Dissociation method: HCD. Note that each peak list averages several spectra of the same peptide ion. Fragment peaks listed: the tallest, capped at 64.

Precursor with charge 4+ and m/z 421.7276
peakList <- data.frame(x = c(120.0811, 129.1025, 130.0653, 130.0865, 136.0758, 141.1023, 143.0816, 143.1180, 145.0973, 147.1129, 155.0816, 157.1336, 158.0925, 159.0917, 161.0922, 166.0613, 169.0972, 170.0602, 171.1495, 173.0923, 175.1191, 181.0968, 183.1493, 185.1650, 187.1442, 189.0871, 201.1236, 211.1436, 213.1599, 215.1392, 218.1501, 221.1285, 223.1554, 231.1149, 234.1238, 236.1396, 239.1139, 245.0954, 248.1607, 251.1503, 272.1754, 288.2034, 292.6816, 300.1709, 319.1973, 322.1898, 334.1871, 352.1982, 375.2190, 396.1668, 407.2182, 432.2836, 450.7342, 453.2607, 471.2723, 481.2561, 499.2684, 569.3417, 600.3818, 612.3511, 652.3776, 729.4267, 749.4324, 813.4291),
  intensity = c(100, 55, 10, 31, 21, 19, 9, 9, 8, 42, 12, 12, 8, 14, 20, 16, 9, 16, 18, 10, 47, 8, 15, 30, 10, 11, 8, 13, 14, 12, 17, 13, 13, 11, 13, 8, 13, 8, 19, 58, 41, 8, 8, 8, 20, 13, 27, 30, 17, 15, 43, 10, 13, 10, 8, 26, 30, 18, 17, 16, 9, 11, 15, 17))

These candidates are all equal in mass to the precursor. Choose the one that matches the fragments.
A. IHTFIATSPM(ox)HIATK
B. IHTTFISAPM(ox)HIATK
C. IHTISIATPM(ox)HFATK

Answer: A
Matched b and y ions: 12 for A, 10 for B and 6 for C.

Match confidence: very high, 99%
Fragment assignments: {"y1": 147.1129, "y2": 248.1607, "y3": 319.1973, "y4": 432.2836, "y5": 569.3417, "y7": 813.4291, "y7 2+": 407.2182, "y8 2+": 450.7342, "b2": 251.1503, "b3": 352.1982, "b4": 499.2684, "b5": 612.3511, "y1-H2O": 129.1025, "y1-NH3": 130.0865, "y6-CH4SO": 652.3776, "y7-CH4SO": 749.4324, "y7-CH4SO 2+": 375.2190, "b3-H2O": 334.1871, "b4-H2O": 481.2561, "a2": 223.1554, "a4": 471.2723, "AT-CO internal": 145.0973, "AT-H2O internal": 155.0816, "TS-CO internal": 161.0922, "AT internal": 173.0923, "TS internal": 189.0871, "HT internal": 239.1139, "PM(ox) internal": 245.0954, "HIA internal": 322.1898, "imm(F)": 120.0811}